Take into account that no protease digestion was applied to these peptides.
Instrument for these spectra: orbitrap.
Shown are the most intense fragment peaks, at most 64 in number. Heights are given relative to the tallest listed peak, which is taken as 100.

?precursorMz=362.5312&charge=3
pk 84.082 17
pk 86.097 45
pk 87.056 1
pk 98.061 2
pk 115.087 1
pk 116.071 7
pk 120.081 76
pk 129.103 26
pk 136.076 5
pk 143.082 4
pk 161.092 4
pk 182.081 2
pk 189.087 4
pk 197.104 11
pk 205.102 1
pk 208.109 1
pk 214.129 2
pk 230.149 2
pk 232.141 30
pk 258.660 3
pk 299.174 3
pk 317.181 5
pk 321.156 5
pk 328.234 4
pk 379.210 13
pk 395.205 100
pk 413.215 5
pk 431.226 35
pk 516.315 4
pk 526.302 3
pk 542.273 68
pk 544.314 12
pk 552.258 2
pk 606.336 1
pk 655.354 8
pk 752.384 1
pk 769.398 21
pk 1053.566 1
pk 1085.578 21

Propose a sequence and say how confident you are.
STKNIFGRY, probability 0.99

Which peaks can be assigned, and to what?
immonium K-NH3 (84.082), immonium L/I (86.097), immonium N (87.056), immonium F (120.081), immonium Y (136.076), a(2) (161.092), y(1) (182.081), b(2) (189.087), internal-GR (214.129), internal-TK (230.149), b(3)-H2O (299.174), b(3) (317.181), y(2)-NH3 (321.156), y(3) (395.205), b(4)-H2O (413.215), b(4) (431.226), a(5) (516.315), b(5)-H2O (526.302), y(4) (542.273), b(5) (544.314), y(5) (655.354), y(6) (769.398), p (1085.578)